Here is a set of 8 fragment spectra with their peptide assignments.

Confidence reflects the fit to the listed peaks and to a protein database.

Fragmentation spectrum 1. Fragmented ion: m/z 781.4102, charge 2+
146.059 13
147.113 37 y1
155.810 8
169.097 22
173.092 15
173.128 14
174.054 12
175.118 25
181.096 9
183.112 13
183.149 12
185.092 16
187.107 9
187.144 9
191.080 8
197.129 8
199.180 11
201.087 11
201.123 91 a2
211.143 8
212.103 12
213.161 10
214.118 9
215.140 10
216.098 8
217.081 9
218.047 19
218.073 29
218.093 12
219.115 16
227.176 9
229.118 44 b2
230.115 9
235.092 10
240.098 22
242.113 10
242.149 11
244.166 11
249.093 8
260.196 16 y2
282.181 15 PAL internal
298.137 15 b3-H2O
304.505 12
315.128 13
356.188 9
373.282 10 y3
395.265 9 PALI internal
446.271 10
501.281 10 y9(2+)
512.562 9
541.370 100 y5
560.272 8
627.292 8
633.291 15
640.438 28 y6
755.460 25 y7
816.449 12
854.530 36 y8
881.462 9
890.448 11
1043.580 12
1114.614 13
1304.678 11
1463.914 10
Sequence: DLSSGTM(+15.99)VDVPALIK (0.99)

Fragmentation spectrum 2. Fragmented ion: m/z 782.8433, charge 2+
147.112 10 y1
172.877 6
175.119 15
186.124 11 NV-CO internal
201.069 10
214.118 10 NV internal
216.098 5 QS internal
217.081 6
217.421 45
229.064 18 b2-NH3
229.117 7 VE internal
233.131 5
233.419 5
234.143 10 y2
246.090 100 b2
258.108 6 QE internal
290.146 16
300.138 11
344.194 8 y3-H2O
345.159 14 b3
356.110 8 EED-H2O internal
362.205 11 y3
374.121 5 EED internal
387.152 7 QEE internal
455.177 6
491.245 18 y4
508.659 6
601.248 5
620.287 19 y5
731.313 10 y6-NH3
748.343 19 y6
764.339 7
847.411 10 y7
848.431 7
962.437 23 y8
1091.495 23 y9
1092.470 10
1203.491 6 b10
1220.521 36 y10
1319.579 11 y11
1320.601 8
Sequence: MNVEEDVQEEQSK (0.99)

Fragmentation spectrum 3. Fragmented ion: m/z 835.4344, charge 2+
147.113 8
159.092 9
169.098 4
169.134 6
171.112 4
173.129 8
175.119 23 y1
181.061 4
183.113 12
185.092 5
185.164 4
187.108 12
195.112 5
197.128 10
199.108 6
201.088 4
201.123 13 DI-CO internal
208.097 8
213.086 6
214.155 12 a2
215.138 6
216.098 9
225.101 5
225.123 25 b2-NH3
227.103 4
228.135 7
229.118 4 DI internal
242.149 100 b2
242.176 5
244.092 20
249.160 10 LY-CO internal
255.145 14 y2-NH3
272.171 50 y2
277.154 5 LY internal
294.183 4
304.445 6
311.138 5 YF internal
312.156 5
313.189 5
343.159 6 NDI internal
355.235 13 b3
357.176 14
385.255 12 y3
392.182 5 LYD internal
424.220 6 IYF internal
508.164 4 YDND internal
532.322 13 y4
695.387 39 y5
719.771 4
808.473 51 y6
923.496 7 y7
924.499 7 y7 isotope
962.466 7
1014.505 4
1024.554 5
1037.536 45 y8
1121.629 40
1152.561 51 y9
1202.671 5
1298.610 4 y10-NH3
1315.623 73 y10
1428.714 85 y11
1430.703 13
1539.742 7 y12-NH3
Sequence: IQLYDNDIYFIPR (0.99)

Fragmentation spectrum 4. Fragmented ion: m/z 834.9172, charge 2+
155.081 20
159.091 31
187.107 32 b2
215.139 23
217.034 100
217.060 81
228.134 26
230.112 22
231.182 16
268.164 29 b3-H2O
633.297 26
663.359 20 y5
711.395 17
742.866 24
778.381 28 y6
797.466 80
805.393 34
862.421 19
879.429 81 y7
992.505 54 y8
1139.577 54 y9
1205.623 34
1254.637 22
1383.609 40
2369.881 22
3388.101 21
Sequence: VSVEDFLTDLNNFR (0.90)

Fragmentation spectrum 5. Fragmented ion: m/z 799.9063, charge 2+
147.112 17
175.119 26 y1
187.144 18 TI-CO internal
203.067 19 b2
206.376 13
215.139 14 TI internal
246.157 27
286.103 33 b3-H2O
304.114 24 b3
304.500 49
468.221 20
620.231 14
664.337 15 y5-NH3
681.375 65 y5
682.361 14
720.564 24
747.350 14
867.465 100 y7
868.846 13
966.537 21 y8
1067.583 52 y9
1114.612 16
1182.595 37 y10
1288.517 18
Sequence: SDTIDTVSVPYVFR (0.99)

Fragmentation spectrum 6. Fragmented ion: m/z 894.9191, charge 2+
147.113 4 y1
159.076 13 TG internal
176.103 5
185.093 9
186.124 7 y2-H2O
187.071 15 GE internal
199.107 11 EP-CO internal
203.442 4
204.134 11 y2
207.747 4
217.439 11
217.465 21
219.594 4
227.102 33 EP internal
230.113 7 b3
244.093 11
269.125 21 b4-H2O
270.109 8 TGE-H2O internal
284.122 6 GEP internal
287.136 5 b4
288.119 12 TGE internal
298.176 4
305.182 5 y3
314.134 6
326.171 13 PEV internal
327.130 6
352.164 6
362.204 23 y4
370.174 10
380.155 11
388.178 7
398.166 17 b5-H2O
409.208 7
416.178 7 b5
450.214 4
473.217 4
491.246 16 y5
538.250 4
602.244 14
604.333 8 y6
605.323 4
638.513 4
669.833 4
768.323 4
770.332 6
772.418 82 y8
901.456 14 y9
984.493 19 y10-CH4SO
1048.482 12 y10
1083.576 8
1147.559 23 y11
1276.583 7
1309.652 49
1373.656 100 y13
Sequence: GATGEPEVM(+15.99)EPALEGTGK (0.99)

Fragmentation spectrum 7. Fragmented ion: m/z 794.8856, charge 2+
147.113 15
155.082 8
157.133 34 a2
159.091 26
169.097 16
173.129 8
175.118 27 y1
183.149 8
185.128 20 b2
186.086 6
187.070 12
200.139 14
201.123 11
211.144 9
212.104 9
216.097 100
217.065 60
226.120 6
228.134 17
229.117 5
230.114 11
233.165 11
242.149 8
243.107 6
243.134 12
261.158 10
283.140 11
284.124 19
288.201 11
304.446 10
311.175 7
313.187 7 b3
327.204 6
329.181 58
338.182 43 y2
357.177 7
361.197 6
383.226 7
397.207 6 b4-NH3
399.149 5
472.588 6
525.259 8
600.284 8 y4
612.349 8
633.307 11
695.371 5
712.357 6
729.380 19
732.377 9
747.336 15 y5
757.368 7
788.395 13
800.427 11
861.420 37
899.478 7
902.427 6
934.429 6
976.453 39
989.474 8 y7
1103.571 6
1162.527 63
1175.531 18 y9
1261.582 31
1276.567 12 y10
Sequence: AIQTGEELFFDYR (0.99)

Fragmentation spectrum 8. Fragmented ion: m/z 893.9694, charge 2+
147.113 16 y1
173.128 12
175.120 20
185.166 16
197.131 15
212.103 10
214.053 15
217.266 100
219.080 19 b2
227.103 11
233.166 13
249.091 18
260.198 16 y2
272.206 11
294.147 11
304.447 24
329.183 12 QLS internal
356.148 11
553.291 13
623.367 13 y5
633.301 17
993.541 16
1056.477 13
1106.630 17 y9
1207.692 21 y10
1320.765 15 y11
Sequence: AM(+15.99)TM(+15.99)LTIEQLSYLLK (0.99)

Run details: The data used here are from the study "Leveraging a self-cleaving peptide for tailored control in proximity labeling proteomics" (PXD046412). Species: Homo sapiens. For digestion, trypsin was used. Instrument = Q Exactive HF. Charge deconvolution was applied to those fragments whose charge was readable.